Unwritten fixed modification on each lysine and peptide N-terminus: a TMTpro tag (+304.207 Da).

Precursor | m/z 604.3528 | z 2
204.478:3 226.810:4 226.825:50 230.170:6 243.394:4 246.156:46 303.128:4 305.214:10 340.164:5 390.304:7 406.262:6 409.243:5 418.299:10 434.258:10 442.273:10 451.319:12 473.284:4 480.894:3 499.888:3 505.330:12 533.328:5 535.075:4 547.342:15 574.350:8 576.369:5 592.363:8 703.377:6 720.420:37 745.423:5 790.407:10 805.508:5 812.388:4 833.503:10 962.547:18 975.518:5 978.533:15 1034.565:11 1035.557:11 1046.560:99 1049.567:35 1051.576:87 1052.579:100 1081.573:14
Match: ISSQIEAR (almost certain)
Formula: C45[13C]7H91N13[15N]2O17; Calculated monoisotopic mass: 1206.6893 Da; Explained intensity: 26%; Cleavages seen: 6 of 7; Residues whose order the peaks leave open: A7-R8
Explained peaks:
246.156,y2 +AR
703.377,y6
790.407,y7 +S
418.299,b1 +I
505.330,b2 +S
592.363,b3 +S
720.420,b4 +Q
833.503,b5 +I
962.547,b6 +E
574.350,b3-H2O
390.304,a1
805.508,a5
303.128,int SSQ
305.214,tag ion

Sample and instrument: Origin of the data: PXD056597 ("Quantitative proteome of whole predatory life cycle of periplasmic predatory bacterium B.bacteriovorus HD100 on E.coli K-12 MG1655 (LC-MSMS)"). Taxon: Bdellovibrio bacteriovorus HD100. Sample details: strain: HD100 and K-12 MG1655; material: cell pellet; genotype: wild type; medium: Ca/HEPES buffer. Proteolysis: trypsin. Note that the instrument was Orbitrap Fusion Lumos.